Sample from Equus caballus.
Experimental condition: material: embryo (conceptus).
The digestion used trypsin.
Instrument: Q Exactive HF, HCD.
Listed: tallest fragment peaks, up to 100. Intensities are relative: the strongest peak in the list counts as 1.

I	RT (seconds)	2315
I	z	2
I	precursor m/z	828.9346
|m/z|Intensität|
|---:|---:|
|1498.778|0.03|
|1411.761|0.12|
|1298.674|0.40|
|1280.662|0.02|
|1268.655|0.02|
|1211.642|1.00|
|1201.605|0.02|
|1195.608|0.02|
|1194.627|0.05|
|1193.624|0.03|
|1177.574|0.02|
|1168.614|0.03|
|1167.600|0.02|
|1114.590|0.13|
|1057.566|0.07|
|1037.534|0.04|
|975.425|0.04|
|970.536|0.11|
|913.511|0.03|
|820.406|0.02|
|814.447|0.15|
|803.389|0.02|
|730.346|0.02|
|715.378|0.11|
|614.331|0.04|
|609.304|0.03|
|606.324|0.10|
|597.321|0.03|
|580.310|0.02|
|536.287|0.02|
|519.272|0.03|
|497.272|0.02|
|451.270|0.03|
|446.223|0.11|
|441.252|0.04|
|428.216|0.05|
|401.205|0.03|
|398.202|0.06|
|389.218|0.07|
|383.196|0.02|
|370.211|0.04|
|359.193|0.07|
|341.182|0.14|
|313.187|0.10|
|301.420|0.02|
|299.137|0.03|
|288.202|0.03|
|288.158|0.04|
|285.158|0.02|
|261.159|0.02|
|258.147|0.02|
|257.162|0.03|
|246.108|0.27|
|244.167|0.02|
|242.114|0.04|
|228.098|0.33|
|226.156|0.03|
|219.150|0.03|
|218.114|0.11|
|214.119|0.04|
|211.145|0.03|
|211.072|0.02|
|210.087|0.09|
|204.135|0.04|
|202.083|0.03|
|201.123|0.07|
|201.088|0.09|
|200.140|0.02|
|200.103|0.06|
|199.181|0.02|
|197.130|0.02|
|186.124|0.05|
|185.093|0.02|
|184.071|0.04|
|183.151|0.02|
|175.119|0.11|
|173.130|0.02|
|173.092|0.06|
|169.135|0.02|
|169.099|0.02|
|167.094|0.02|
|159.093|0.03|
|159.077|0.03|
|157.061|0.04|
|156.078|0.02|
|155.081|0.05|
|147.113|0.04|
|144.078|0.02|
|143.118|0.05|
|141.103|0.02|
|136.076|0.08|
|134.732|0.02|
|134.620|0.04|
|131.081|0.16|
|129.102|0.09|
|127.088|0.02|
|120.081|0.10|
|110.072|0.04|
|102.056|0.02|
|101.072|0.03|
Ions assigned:
| m/z | ion |
|---|---|
| 175.12 | y(1) +R |
| 288.20 | y(2) +L |
| 451.27 | y(3) +Y |
| 614.33 | y(4) +Y |
| 715.38 | y(5) +T |
| 814.45 | y(6) +V |
| 913.51 | y(7) +V |
| 970.54 | y(8) +G |
| 1057.57 | y(9) +S |
| 1114.59 | y(10) +G |
| 1211.64 | y(11) +P |
| 606.32 | y(11) 2+ |
| 1298.67 | y(12) +S |
| 1411.76 | y(13) +L |
| 1498.78 | y(14) +S |
| 159.08 | b(1) +(cam)-T |
| 246.11 | b(2) +S |
| 359.19 | b(3) +L |
| 446.22 | b(4) +S |
| 1193.62 | y(11)-H2O |
| 1194.63 | y(11)-NH3 |
| 597.32 | y(11)-H2O 2+ |
| 1280.66 | y(12)-H2O |
| 228.10 | b(2)-H2O |
| 341.18 | b(3)-H2O |
| 428.22 | b(4)-H2O |
| 131.08 | a(1) |
| 218.11 | a(2) |
| 127.09 | int(PG-CO) |
| 155.08 | int(PG) |
| 173.13 | int(SL-CO) |
| 184.07 | int(GSG-H2O) |
| 185.09 | int(SP) |
| 201.12 | int(SL) |
| 202.08 | int(GSG) |
| 242.11 | int(SPG) |
| 288.16 | int(SLS) |
| 299.14 | int(PGSG) |
| 398.20 | int(PGSGV) |
| 497.27 | int(PGSGVV) |
| 136.08 | immonium Y |
Likeliest peptide: (cam)-TSLSPGSGVVTYYLR (confidence 85%)
Modifications: carbamidomethylation on the N-terminus
Chemical formula: C74H117N19O24
Theoretical neutral mass: 1655.8519 Da
Precursor error: +1.7 ppm
Share of listed intensity explained: 68%
Source protein: Cytoplasmic aconitate hydratase (ACO1, A0A9L0STE1)
Neutral mass: 1655.855 Da